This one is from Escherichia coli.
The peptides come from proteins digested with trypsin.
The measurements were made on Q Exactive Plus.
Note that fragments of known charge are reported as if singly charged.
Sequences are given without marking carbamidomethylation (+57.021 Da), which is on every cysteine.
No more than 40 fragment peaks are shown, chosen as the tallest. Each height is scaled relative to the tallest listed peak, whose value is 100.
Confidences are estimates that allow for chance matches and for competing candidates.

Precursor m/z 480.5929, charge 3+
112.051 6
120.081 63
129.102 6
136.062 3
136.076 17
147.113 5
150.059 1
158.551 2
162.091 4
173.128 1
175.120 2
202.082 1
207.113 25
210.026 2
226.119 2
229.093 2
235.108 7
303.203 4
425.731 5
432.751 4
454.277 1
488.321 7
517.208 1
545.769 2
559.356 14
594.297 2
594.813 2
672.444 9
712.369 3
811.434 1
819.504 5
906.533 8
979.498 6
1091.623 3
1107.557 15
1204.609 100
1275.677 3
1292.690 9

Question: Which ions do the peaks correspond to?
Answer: y1 147.113 | y3 303.203 | y5 488.321 | y6 559.356 | y7 672.444 | y8 819.504 | y9 906.533 | y12 1091.623 | y14 1292.690 | b2 235.108 | y1-H2O 129.102 | y13-NH3(2+) 594.813 | y14-NH3 1275.677 | b6-NH3 517.208 | a2 207.113 | internal SN 202.082 | internal NGG 229.093 | imm(F) 120.081

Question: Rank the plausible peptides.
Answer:
* FSNGGASFIAGKGVK	99%

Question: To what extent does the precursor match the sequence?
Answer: m/z (calc) = 480.5929; error = 0.0 ppm.